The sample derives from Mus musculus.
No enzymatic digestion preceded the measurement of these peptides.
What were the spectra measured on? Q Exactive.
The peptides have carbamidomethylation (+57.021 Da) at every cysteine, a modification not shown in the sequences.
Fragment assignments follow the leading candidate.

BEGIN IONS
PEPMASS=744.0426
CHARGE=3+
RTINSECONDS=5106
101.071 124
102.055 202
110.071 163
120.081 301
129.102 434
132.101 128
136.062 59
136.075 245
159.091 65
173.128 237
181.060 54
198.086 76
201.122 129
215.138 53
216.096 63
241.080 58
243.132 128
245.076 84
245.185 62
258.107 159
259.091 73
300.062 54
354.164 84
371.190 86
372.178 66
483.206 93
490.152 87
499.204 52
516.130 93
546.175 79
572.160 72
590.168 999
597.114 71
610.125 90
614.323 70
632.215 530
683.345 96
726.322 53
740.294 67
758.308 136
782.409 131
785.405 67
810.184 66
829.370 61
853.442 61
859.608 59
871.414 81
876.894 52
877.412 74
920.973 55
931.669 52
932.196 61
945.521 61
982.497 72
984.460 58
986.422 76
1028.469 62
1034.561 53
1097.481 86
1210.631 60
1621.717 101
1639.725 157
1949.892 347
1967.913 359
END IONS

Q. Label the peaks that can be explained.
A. 132.101 -> y1 | 245.185 -> y2 | 945.521 -> y8 | 258.107 -> b2 | 371.190 -> b3 | 758.308 -> b6 | 871.414 -> b7 | 986.422 -> b8 | 829.370 -> b14^2+ | 614.323 -> y11-NH3^2+ | 241.080 -> b2-NH3 | 354.164 -> b3-NH3 | 483.206 -> b4-NH3 | 740.294 -> b6-H2O | 1097.481 -> b9-H2O | 1639.725 -> b14-H2O | 876.894 -> b15-H2O^2+ | 877.412 -> b15-NH3^2+ | 1967.913 -> b17-H2O | 984.460 -> b17-H2O^2+ | 101.071 -> a1 | 102.055 -> immonium E

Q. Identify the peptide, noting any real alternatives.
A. QELEEELDEAVERSLQSIL (almost certain, 99%)

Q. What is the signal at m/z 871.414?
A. mz=871.414; ion=b7; description=the first 7 residues (QELEEEL), charge 1+

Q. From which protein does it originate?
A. Neuroendocrine convertase 2 (Pcsk2, P21661), residues 616 to 634.

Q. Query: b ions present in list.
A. b2, b3, b6, b7, b8 and b14.